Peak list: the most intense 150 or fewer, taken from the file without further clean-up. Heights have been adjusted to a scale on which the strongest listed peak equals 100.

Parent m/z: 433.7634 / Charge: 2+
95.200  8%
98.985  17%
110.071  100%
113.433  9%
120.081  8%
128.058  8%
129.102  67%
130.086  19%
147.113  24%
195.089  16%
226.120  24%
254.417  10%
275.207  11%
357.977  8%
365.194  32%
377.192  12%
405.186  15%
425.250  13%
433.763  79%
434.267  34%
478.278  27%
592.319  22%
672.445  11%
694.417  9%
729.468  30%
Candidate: HGGLINKK - confident, 99%
Modifications: none
Theoretical neutral mass: 865.5134 Da
Precursor error: -1.3 ppm
Bond coverage: 6 of 7
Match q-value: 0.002
Protein match: Profilin-1 (Pfn1, P62962)
Position in protein: 120-127
Protein's organism: Mus musculus
Cleavage: one end was not made by the enzyme
Stretches of unproven order: G3-L4
Peak identities:
147.113: y1
275.207: y2
672.445: y6
729.468: y7
195.089: b2
365.194: b4
478.278: b5
592.319: b6
129.102: y1-H2O
130.086: y1-NH3
425.250: precursor-NH3 2+
433.763: precursor 2+
110.071: imm(H)
434.267: precursor 2+ M+1

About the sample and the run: Organism of origin: Mus musculus. Digestion: trypsin. Acquired on Orbitrap Exploris 480 with HCD.